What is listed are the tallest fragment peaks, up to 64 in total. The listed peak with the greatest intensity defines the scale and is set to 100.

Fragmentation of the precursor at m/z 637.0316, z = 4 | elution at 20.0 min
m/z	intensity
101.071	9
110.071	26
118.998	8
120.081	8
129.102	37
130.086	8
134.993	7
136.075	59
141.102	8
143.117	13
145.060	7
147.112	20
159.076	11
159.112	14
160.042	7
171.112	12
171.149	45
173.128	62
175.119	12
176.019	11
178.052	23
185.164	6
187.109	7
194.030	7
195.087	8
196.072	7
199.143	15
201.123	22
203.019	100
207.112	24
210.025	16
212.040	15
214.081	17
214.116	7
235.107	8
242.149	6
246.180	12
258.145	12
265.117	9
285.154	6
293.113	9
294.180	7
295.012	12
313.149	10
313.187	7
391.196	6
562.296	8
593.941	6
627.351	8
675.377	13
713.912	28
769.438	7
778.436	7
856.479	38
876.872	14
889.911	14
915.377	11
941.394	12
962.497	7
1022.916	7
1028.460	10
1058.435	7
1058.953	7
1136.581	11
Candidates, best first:
  GSSVVAYEGQSWHDYC[+57.0215]FHC[+57.0215]KK (probable)
Matched intensity: 24%
Bonds covered: 6 of 20
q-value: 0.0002
Protein match: Four and a half LIM domains protein 1 (Fhl1, P97447)
Position in protein: 234-254
Organism: Mus musculus
Precursor neutral mass: 2544.097 Da
Fragment ions:
101.07  imm Q
110.07  imm H
120.08  imm F
129.10  y1-H2O
130.09  y1-NH3
136.08  imm Y
145.06  b2
147.11  y1
214.08  b3-H2O
313.15  b4-H2O
876.87  y13(2+)
941.39  y14(2+)
1022.92  y15(2+)
1058.44  y16(2+)

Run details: Sample organism: Mus musculus. Sample conditions: strain: C57BL/6; material: testis lysate; treatment: anti-TSSK2 immunoprecipitation; extract: co-immunoprecipitation on Protein G beads. For digestion, trypsin was used. Instrument: Q Exactive HF; fragmentation: HCD.